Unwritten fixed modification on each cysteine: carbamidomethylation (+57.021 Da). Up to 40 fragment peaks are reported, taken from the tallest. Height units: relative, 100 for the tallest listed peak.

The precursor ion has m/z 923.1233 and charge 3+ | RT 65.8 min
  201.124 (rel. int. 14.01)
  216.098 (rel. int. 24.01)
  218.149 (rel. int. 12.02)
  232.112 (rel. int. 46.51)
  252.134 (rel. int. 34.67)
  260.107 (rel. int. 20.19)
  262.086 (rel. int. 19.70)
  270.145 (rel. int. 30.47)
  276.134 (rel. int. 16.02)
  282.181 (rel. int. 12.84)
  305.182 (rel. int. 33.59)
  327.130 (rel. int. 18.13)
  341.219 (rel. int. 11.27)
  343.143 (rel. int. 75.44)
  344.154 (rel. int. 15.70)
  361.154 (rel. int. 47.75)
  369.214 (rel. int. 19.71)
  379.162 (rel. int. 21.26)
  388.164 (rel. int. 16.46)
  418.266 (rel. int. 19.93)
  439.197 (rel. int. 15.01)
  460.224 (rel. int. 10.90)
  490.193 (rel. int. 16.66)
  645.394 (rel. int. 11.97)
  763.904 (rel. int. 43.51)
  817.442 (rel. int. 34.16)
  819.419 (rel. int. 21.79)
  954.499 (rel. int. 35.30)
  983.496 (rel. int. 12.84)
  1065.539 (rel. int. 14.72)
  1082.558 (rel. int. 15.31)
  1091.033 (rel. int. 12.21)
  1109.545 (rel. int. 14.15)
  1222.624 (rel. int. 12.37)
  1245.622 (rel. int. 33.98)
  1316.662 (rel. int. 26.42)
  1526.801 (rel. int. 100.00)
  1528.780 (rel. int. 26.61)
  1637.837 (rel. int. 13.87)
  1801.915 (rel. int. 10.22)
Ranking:
1. VTCVQSQYFQPLAYQHGDQVLSAK [99%]
Modified residues: only the fixed ones; Chemical formula: C123H187N33O38S; Calculated mass: 2766.3435 Da; Precursor error: +1.6 ppm; Explained intensity: 80%; Backbone bonds with an ion: 14 of 23; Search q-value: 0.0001; Species: Dreissena polymorpha; Observed mass: 2766.348 Da
Fragment assignments: 201.12 = b2 | 216.10 = QS internal | 218.15 = y2 | 232.11 = CV-CO internal | 260.11 = CV internal | 262.09 = TC internal | 276.13 = FQ internal | 282.18 = PLA internal | 305.18 = y3 | 341.22 = QVL internal | 343.14 = b3-H2O | 344.15 = QSQ internal | 361.15 = b3 | 379.16 = SQY internal | 388.16 = CVQ internal | 418.27 = y4 | 439.20 = QYF internal | 460.22 = b4 | 645.39 = y6 | 763.90 = y14 2+ | 817.44 = y8 | 819.42 = y15-NH3 2+ | 954.50 = y9 | 1065.54 = y10-NH3 | 1082.56 = y10 | 1245.62 = y11 | 1316.66 = y12 | 1526.80 = y14 | 1637.84 = y15-NH3 | 1801.92 = y16

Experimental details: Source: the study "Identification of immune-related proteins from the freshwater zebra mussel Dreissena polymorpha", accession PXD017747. Species sampled: Dreissena polymorpha. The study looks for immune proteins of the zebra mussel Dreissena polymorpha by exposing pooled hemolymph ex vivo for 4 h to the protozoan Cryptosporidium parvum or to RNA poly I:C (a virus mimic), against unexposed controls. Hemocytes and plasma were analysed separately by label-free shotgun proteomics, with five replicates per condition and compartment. Digestion enzyme: trypsin. Which instrument? Q Exactive HF.